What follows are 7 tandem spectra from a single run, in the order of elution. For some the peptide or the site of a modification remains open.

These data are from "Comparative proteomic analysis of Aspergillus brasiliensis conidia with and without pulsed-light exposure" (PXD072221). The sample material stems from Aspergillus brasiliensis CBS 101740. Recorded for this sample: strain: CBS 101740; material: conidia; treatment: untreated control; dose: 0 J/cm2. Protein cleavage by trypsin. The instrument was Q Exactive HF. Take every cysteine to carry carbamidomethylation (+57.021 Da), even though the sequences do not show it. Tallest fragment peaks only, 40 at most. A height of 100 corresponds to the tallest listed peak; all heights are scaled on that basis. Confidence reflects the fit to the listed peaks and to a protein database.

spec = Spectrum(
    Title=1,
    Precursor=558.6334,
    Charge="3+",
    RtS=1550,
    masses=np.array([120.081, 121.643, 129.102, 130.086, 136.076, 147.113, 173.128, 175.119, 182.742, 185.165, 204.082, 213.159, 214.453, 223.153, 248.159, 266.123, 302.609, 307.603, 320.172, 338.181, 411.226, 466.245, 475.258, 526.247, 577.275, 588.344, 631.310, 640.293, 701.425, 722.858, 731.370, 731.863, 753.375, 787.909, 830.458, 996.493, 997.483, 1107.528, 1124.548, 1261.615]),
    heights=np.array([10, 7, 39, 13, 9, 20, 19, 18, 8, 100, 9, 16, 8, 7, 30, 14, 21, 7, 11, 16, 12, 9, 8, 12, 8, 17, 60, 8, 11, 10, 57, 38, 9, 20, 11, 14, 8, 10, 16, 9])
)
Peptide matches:
* VISIHQDKLNDYTK	0.99
Molecular formula: C74H120N20O24
Mass error: -0.0 ppm
Share of listed intensity explained: 69%
Observed mass: 1672.878 Da
Fragment ions: {"y1": 147.113, "y2": 248.159, "y3": 411.226, "y4": 526.247, "y5": 640.293, "y6": 753.375, "y8": 996.493, "y9": 1124.548, "y10": 1261.615, "y10++": 631.310, "y12++": 731.370, "y13++": 787.909, "b2": 213.159, "y1-H2O": 129.102, "y1-NH3": 130.086, "y9-NH3": 1107.528, "y12-NH3++": 722.858, "a2": 185.165, "internal-HQ": 266.123, "internal-SIH-H2O": 320.172, "internal-SIH": 338.181, "imm. Y": 136.076}

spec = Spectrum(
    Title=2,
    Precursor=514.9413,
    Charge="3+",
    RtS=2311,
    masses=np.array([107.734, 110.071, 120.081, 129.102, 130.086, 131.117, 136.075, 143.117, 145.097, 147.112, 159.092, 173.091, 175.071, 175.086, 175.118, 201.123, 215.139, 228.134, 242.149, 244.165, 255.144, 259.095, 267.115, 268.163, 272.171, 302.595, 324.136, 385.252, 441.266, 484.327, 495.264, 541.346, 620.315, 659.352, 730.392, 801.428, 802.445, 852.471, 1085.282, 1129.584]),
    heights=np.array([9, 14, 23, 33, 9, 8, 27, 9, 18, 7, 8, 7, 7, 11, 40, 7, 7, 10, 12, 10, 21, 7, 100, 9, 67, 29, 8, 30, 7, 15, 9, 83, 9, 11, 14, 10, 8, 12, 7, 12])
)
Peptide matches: unknown
Observed mass: 1541.802 Da

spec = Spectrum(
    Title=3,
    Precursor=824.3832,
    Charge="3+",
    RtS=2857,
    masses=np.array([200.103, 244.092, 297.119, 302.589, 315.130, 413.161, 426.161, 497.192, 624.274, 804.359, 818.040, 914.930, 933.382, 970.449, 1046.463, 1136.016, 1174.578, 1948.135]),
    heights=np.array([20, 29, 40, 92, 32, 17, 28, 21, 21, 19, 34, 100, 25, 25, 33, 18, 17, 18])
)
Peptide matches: no peptide assigned
Observed mass: 2470.128 Da

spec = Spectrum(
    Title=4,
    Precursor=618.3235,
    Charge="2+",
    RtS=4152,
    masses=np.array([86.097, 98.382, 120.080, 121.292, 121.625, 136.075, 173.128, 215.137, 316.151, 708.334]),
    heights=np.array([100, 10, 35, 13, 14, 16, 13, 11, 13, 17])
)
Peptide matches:
* ISDVLAVMEMK	0.55
Observed mass: 1234.632 Da
Fragment ions: {"y6": 708.334, "b3": 316.151, "a2": 173.128, "imm. L/I": 86.097}

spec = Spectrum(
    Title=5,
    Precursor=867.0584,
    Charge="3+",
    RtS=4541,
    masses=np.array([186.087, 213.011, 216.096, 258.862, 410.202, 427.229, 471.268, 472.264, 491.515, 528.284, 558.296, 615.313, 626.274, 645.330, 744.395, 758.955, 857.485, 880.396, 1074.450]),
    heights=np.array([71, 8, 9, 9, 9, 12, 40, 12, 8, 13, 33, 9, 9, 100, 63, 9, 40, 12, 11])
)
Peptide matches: no reliable match
Observed mass: 2598.153 Da

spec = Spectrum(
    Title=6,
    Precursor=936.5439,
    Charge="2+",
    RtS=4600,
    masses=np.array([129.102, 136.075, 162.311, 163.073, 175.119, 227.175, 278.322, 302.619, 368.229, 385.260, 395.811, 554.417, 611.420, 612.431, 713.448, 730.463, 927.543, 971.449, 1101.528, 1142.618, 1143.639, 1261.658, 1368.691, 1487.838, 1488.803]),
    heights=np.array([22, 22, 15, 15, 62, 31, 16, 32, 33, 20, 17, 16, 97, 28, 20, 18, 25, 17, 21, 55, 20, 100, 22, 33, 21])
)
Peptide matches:
* LIIFSRPMSTDLLPIR	0.90
Molecular formula: C86H146N22O22S
Mass error: +1.6 ppm
Share of listed intensity explained: 63%
Observed mass: 1871.073 Da
Fragment ions: {"y1": 175.119, "y3": 385.260, "y5": 611.420, "y10": 1142.618, "b2": 227.175, "b6": 730.463, "b11": 1261.658, "b13": 1487.838, "y3-NH3": 368.229, "b6-NH3": 713.448, "prec-H2O++": 927.543}

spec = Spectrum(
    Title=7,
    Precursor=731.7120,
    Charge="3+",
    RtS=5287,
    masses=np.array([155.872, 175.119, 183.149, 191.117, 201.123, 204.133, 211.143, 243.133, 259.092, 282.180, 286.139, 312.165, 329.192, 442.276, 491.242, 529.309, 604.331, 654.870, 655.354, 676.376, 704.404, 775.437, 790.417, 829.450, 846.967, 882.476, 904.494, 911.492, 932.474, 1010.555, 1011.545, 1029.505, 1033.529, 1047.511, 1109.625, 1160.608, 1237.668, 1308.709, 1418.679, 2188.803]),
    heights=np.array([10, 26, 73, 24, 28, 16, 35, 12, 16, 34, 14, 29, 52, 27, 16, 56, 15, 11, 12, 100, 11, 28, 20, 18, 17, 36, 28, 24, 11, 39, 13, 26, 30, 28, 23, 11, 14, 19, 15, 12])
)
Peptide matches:
* DLDKPFLMSIEEVFSIPGR	0.99
Molecular formula: C100H157N23O30S
Mass error: -2.1 ppm
Share of listed intensity explained: 62%
Observed mass: 2192.114 Da
Fragment ions: {"y1": 175.119, "y3": 329.192, "y4": 442.276, "y5": 529.309, "y6": 676.376, "y7": 775.437, "y8": 904.494, "y9": 1033.529, "b7": 829.450, "b9": 1047.511, "b10": 1160.608, "b12": 1418.679, "y3-NH3": 312.165, "b9-H2O": 1029.505, "a2": 201.123, "internal-IP-CO": 183.149, "internal-IP": 211.143, "internal-IE": 243.133, "internal-EE": 259.092}
Looks chimeric with: FAPIALGDVAQVVAHVLTGEGK, charge 3, m/z 731.41; its peaks: y2 204.133, y5 491.242, y6 604.331, y9 911.492, y10 1010.555, y11 1109.625